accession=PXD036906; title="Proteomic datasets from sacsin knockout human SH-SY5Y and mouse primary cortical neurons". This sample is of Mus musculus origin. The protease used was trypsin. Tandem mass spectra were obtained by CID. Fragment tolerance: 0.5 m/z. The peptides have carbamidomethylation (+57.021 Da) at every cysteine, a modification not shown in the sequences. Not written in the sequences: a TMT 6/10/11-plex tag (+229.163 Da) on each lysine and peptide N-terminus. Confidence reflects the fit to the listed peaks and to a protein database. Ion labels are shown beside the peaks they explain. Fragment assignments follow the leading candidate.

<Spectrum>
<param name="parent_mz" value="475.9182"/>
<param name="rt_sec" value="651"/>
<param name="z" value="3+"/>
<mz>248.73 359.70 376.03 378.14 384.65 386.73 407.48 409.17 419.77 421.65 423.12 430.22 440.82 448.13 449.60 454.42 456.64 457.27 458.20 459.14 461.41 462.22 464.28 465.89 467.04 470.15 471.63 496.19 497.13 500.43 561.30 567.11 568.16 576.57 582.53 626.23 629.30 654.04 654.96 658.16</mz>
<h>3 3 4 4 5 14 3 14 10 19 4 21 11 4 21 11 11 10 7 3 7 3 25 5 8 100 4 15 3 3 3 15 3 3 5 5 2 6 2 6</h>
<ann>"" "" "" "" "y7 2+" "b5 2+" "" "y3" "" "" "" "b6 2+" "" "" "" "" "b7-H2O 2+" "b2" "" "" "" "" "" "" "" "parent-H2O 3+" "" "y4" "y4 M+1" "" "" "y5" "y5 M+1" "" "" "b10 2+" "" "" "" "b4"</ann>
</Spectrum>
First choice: LNSNNSASPHR 99%
Mods: only the fixed ones
Calculated monoisotopic mass: 1424.7323 Da
Error: +0.3 ppm
Bond coverage: 7 of 10
Protein: E3 SUMO-protein ligase RanBP2 (Ranbp2, Q9ERU9)
Residues: 830-840
Taxon: Mus musculus
Observed mass: 1424.733 Da
Order not fixed by the main ion series: L1-N2, S3-N4, P9-H10